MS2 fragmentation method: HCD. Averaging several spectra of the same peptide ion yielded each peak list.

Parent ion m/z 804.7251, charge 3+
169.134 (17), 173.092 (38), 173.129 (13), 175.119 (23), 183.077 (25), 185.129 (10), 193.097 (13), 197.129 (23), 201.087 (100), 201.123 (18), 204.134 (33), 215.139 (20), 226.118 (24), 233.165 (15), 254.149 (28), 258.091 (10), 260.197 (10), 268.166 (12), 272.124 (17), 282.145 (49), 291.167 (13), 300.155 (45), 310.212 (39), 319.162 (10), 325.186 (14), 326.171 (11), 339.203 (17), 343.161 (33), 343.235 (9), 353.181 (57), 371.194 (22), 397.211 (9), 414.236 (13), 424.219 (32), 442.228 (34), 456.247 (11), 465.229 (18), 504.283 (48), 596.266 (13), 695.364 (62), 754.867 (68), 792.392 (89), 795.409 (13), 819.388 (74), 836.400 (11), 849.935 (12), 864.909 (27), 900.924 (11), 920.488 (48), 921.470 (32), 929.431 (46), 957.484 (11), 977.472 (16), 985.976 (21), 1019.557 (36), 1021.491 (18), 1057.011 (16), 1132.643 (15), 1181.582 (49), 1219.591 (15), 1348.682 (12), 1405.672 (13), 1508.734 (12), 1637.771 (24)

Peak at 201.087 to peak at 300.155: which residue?
They sit 99.068 apart, and that matches valine (V) (residue mass 99.068).

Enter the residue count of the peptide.
21 amino acid residues.

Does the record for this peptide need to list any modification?
Yes: glutathionylation on C10.

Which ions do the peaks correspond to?
169.134 int. PV-CO, 173.092 a2, 183.077 b2-H2O, 185.129 int. AI, 197.129 int. PV, 201.087 b2, 204.134 y2, 282.145 b3-H2O, 291.167 y3, 300.155 b3, 353.181 b4-H2O, 371.194 b4, 414.236 a5, 424.219 b5-H2O, 442.228 b5, 465.229 y5, 596.266 y6, 792.392 y8, 819.388 y13^2, 900.924 y14^2, 920.488 y9, 929.431 y15^2, 985.976 y16^2, 1019.557 y10, 1021.491 y17^2, 1057.011 y18^2, 1132.643 y11, 1637.771 y13

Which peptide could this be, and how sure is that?
EAVAAIGYPC(+305.07)IVKPVMSSSGK
Reliability: 0.99

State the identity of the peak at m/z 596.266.
For m/z 596.266, the assignment is y6: the last 6 residues (MSSSGK), charge 1+.